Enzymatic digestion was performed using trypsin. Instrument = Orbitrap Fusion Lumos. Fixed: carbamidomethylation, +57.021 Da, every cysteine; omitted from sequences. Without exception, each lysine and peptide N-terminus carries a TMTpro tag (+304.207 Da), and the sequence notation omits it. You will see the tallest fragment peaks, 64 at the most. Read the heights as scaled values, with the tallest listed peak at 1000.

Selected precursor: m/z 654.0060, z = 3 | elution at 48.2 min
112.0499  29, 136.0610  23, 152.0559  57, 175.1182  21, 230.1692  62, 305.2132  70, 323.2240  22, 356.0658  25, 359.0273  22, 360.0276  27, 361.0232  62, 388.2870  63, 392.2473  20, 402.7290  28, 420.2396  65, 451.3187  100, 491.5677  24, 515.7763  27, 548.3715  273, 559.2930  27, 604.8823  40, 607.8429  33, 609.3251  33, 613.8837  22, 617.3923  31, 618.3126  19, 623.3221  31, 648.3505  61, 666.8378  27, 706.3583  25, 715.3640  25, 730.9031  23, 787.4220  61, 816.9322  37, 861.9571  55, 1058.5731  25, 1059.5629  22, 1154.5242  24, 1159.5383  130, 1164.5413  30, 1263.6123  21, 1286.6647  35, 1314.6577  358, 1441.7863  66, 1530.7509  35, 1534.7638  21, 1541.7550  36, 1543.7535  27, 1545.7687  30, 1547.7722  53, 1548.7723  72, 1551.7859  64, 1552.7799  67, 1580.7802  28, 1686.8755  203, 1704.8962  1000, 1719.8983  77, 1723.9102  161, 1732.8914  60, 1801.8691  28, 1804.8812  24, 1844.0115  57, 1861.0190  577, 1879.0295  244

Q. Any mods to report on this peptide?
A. Yes (phosphorylation on S4 and phosphorylation on S6).

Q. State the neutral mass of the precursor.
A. 1958.996 Da. Working: subtract the proton mass 1.00728 from the m/z, then multiply by 3.

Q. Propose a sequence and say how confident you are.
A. DEPS[Phospho]KS[Phospho]PK
Estimated confidence: confident, 99%

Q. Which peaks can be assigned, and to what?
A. 451.3187 (y1) | 548.3715 (y2) | 715.3640 (y3) | 1314.6577 (y5) | 706.3583 (y6^2) | 420.2396 (b1) | 623.3221 (b5^2) | 617.3923 (y3-H3PO4) | 392.2473 (a1) | 305.2132 (tag ion)

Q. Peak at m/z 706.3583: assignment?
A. m/z 706.3583 corresponds to y6^2, i.e. the last 6 residues (PSKSPK), charge 2+.

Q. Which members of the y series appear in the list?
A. y1, y2, y3, y5 and y6.